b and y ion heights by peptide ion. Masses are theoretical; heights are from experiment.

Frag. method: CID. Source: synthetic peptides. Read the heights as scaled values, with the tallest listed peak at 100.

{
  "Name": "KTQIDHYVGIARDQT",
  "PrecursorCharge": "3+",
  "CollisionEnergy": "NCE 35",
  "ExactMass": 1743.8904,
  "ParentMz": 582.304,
  "ms2": [[230.150,2,"b2"],[362.193,15,"b6++"],[430.235,8,"y8++"],[443.725,33,"b7++"],[471.293,3,"b4"],[493.259,71,"b8++"],[511.767,5,"y9++"],[519.252,6,"y4"],[521.769,13,"b9++"],[586.320,3,"b5"],[590.289,21,"y5"],[613.830,6,"b11++"],[637.810,3,"y11++"],[691.881,4,"b12++"],[694.352,4,"y12++"],[703.373,11,"y6"],[723.378,32,"b6"],[749.394,13,"b13++"],[758.381,11,"y13++"],[760.395,100,"y7"],[808.905,31,"y14++"],[813.423,22,"b14++"],[859.463,37,"y8"],[886.442,5,"b7"],[1022.527,4,"y9"]]
}

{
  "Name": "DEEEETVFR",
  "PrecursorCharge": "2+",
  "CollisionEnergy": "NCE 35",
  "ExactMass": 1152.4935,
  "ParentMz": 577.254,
  "ms2": [[175.119,7,"y1"],[245.077,43,"b2"],[322.187,70,"y2"],[374.119,30,"b3"],[421.256,30,"y3"],[455.219,17,"y7++"],[503.162,30,"b4"],[519.741,7,"y8++"],[522.303,47,"y4"],[632.205,27,"b5"],[651.346,60,"y5"],[733.252,20,"b6"],[780.389,73,"y6"],[832.321,23,"b7"],[909.431,100,"y7"],[979.389,13,"b8"]]
}

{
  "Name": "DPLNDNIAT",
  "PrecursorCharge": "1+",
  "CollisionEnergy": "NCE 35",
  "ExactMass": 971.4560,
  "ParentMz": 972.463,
  "ms2": [[440.214,6,"b4"],[555.241,5,"b5"],[647.299,1,"y6"],[669.284,7,"b6"],[760.384,2,"y7"],[782.368,100,"b7"],[853.405,85,"b8"],[857.436,3,"y8"]]
}

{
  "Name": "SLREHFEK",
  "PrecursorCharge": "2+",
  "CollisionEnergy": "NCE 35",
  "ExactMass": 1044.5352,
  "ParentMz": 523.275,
  "ms2": [[201.123,4,"b2"],[276.155,12,"y2"],[312.167,5,"b5++"],[357.224,10,"b3"],[385.701,27,"b6++"],[423.224,32,"y3"],[450.222,100,"b7++"],[486.267,25,"b4"],[560.283,16,"y4"],[623.326,55,"b5"],[689.325,4,"y5"],[770.394,52,"b6"],[845.426,3,"y6"],[899.437,72,"b7"]]
}

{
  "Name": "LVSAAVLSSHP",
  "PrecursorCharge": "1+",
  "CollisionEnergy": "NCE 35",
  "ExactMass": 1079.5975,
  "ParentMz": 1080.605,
  "ms2": [[427.194,4,"y4"],[442.266,4,"b5"],[540.278,7,"y5"],[541.334,7,"b6"],[654.419,10,"b7"],[710.383,3,"y7"],[741.451,6,"b8"],[781.420,1,"y8"],[828.483,4,"b9"],[868.452,4,"y9"],[965.541,100,"b10"]]
}

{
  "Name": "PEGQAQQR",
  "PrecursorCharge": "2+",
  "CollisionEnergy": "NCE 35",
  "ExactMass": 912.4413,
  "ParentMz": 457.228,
  "ms2": [[175.119,4,"y1"],[227.103,30,"b2"],[284.124,7,"b3"],[303.178,10,"y2"],[408.702,2,"y7++"],[412.183,10,"b4"],[431.236,15,"y3"],[483.220,3,"b5"],[502.273,30,"y4"],[611.278,3,"b6"],[630.332,7,"y5"],[687.353,100,"y6"],[739.337,2,"b7"],[816.396,21,"y7"]]
}

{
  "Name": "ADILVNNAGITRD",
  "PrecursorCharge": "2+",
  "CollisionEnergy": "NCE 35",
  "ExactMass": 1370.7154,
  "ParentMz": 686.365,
  "ms2": [[290.146,9,"y2"],[300.155,17,"b3"],[373.693,1,"y7++"],[391.194,47,"y3"],[413.239,23,"b4"],[430.715,2,"y8++"],[480.249,3,"y9++"],[504.278,12,"y4"],[512.308,42,"b5"],[536.791,11,"y10++"],[561.299,45,"y5"],[593.333,13,"y11++"],[619.846,76,"b12++"],[626.351,11,"b6"],[632.336,28,"y6"],[650.846,5,"y12++"],[740.394,10,"b7"],[746.379,19,"y7"],[811.431,18,"b8"],[860.422,100,"y8"],[868.452,7,"b9"],[959.490,49,"y9"],[981.536,34,"b10"],[1072.575,15,"y10"],[1082.584,11,"b11"]]
}

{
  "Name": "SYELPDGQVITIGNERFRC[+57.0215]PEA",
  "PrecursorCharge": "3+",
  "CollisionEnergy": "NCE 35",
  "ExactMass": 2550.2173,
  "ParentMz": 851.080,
  "ms2": [[251.103,2,"b2"],[380.145,11,"b3"],[493.229,11,"b4"],[725.349,16,"y12++"],[923.965,5,"y16++"],[981.479,5,"y17++"],[1030.005,100,"y18++"],[1086.547,41,"y19++"],[1151.068,41,"y20++"]]
}

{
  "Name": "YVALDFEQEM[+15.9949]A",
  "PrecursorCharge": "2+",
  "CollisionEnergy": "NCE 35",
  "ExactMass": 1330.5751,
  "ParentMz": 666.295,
  "ms2": [[237.090,14,"y2"],[263.139,23,"b2"],[334.176,36,"b3"],[366.133,22,"y3"],[447.260,38,"b4"],[494.192,45,"y4"],[562.287,71,"b5"],[623.234,74,"y5"],[709.356,100,"b6"],[770.303,51,"y6"],[838.398,71,"b7"],[885.329,48,"y7"],[966.457,43,"b8"],[998.414,25,"y8"],[1069.451,16,"y9"],[1095.499,48,"b9"],[1242.535,3,"b10"]]
}

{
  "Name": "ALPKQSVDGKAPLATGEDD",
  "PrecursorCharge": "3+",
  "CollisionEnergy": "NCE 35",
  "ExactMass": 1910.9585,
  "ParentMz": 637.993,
  "ms2": [[185.128,2,"b2"],[249.072,13,"y2"],[362.721,3,"b7++"],[378.114,1,"y3"],[420.235,6,"b8++"],[435.136,15,"y4"],[512.793,15,"b10++"],[536.183,35,"y5"],[537.259,12,"y11++"],[538.335,2,"b5"],[548.311,21,"b11++"],[594.773,7,"y12++"],[596.838,14,"b12++"],[607.221,20,"y6"],[644.307,2,"y13++"],[653.380,18,"b13++"],[688.898,100,"b14++"],[720.305,1,"y7"],[724.435,5,"b7"],[739.422,76,"b15++"],[767.933,13,"b16++"],[817.357,14,"y8"],[832.454,85,"b17++"],[839.462,5,"b8"],[864.426,70,"y17++"],[888.395,10,"y9"],[889.968,17,"b18++"],[896.484,2,"b9"],[1073.511,2,"y11"],[1188.538,2,"y12"]]
}

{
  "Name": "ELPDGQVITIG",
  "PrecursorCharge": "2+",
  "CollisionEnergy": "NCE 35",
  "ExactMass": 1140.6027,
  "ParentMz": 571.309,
  "ms2": [[189.123,11,"y2"],[243.134,7,"b2"],[290.171,30,"y3"],[340.187,7,"b3"],[403.255,56,"y4"],[455.214,7,"b4"],[502.324,85,"y5"],[512.235,19,"b5"],[640.294,78,"b6"],[687.404,4,"y7"],[739.362,70,"b7"],[852.446,100,"b8"],[899.483,7,"y9"],[953.494,41,"b9"]]
}

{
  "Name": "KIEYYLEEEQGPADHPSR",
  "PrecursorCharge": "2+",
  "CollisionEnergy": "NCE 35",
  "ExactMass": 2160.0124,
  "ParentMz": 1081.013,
  "ms2": [[359.204,16,"y3"],[371.229,10,"b3"],[496.263,100,"y4"],[534.292,12,"b4"],[547.255,2,"y10++"],[599.287,2,"b9++"],[611.290,1,"y5"],[682.327,11,"y6"],[691.827,2,"b11++"],[697.356,11,"b5"],[732.839,6,"y13++"],[740.354,3,"b12++"],[779.379,30,"y7"],[810.440,20,"b6"],[814.371,2,"y14++"],[833.386,2,"b14++"],[836.401,63,"y8"],[895.903,11,"y15++"],[939.482,26,"b7"],[950.442,2,"b16++"],[960.424,15,"y16++"],[964.460,22,"y9"],[993.958,3,"b17++"],[1016.966,46,"y17++"],[1068.525,20,"b8"],[1093.502,20,"y10"],[1197.567,32,"b9"],[1222.545,38,"y11"],[1325.626,52,"b10"],[1351.587,37,"y12"],[1382.647,21,"b11"],[1464.671,33,"y13"],[1479.700,2,"b12"],[1627.735,15,"y14"],[1665.764,60,"b14"],[1790.798,8,"y15"],[1802.823,20,"b15"]]
}